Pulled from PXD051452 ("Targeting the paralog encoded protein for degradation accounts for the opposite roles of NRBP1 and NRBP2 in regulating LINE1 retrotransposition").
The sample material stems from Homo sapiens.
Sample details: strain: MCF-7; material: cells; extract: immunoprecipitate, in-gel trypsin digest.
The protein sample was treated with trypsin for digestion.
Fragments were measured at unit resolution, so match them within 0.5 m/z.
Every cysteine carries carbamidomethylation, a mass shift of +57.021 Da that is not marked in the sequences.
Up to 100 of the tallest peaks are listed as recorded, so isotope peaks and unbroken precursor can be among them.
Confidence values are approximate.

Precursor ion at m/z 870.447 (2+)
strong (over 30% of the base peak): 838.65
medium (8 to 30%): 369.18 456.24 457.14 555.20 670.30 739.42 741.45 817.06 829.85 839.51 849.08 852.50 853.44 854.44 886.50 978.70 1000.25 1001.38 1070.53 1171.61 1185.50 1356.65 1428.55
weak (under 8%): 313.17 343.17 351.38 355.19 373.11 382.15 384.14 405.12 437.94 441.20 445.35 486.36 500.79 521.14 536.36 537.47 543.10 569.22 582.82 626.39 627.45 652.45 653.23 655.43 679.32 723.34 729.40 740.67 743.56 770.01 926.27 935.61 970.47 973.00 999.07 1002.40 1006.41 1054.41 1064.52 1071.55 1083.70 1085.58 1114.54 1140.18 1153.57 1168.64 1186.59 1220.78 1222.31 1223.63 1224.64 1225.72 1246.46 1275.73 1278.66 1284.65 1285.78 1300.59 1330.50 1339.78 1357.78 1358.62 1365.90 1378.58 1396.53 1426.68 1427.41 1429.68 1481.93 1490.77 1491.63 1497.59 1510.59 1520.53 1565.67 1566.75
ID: [+26.0157]-ASQAGQTALM[+15.9949]LAVSHGR (fairly high)
Modified residues: an acetaldehyde adduct on the N-terminus and oxidation on M10 | Precursor neutral mass: 1738.879 Da | Stretches of unproven order: A1-Q3, H15-G16
Fragment annotation: 369.18 y3 +HGR | 456.24 y4 +S | 555.20 y5 +V | 626.39 y6 +A | 739.42 y7 +L | 886.50 y8 +M[+15.9949] | 1070.53 y10 +AL | 1171.61 y11 +T | 1356.65 y13 +GQ | 313.17 b3 +[+26.0157]-ASQ | 384.14 b4 +A | 441.20 b5 +G | 569.22 b6 +Q | 670.30 b7 +T | 741.45 b8 +A | 854.44 b9 +L | 1001.38 b10 +M[+15.9949] | 1114.54 b11 +L | 1185.50 b12 +A | 1284.65 b13 +V | 1565.67 b16 +SHG | 1153.57 y11-H2O | 723.34 b8-H2O | 1168.64 b12-NH3 | 1490.77 b15-H2O | 1491.63 b15-NH3 | 1002.40 b10 isotope | 1186.59 b12 isotope | 1285.78 b13 isotope | 1357.78 y13 isotope | 1566.75 b16 isotope